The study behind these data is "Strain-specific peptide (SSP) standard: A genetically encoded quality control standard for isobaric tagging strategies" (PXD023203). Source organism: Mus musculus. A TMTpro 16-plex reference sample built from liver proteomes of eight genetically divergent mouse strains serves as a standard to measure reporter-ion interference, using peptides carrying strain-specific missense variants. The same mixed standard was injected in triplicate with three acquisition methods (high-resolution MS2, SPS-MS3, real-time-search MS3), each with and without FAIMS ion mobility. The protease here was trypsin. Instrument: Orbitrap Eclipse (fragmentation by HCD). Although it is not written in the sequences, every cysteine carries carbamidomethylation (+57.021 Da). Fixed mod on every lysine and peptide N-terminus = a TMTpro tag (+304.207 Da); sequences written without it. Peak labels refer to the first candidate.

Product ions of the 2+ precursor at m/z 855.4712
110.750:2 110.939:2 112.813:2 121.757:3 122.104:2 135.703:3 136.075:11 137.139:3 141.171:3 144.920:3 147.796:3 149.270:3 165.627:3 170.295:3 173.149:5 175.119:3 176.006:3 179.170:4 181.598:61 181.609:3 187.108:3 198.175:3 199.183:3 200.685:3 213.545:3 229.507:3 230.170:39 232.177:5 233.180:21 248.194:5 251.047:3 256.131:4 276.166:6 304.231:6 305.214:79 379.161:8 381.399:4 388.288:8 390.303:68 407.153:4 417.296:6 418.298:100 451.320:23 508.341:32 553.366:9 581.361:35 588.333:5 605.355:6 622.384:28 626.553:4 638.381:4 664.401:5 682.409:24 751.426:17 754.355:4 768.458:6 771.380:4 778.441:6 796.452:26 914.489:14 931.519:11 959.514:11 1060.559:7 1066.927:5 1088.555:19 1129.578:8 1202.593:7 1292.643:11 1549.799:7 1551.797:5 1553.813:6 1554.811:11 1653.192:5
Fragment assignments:
451.320  y1
508.341  y2
622.384  y3
751.426  y4
914.489  y5
1129.578  y7
1292.643  y8
418.298  b1
581.361  b2
682.409  b3
796.452  b4
959.514  b5
1088.555  b6
1202.593  b7
605.355  y3-NH3
664.401  b3-H2O
778.441  b4-H2O
390.303  a1
553.366  a2
768.458  a4
931.519  a5
1060.559  a6
379.161  internal YTN
407.153  internal NYE
136.075  Y immonium
305.214  intact tag
Best match: IYTNYENGK 99%
Modifications: only the fixed ones
Chemical formula: C65[13C]14H122N14[15N]4O23
Matched intensity: 66%
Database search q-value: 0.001
Protein match: Glutathione S-transferase P 1 (Gstp1, P19157)
Location: 108-116
Protein's organism: Mus musculus
Neutral mass: 1708.928 Da
Order taken from the database: none